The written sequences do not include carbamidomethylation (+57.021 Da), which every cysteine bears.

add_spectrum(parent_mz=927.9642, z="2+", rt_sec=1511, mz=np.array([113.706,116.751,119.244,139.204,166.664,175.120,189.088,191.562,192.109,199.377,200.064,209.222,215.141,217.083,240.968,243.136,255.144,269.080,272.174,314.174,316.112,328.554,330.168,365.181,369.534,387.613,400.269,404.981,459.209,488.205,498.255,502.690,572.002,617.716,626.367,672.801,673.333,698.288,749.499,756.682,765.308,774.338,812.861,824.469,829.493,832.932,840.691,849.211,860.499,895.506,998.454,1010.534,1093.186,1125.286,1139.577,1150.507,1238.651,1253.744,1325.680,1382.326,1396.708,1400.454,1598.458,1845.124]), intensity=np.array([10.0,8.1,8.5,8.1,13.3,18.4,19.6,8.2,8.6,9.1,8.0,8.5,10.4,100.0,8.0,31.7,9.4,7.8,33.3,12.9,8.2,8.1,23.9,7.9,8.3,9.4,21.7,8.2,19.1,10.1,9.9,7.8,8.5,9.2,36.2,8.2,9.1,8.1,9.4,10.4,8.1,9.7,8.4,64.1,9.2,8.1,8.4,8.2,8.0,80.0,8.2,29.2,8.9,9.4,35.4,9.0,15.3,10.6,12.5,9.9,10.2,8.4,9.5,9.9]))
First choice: SEIEASVEDAPTPEKPR (0.99)
Formula: C78H127N21O31; Monoisotopic mass: 1853.9007 Da; Explained intensity: 59%; Protein: SWI/SNF complex subunit SMARCC2 (SMARCC2, Q8TAQ2); Location: 219-235; Stretches of unproven order: S1-E2, P11-T12, P13-E14
Explained peaks:
175.120: y1
189.088: a2
215.141: internal EI-CO
217.083: b2
243.136: internal EI
255.144: y2-NH3
272.174: y2
314.174: internal IEA
330.168: b3
400.269: y3
459.209: b4
626.367: y5
824.469: y7
895.506: y8
1010.534: y9
1139.577: y10
1238.651: y11
1325.680: y12
1396.708: y13

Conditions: The specimen is from Homo sapiens. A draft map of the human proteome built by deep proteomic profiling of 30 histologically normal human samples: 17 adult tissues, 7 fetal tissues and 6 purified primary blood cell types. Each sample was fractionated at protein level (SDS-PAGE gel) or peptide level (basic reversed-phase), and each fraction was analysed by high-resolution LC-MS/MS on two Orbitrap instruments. Method used for fragmentation: HCD.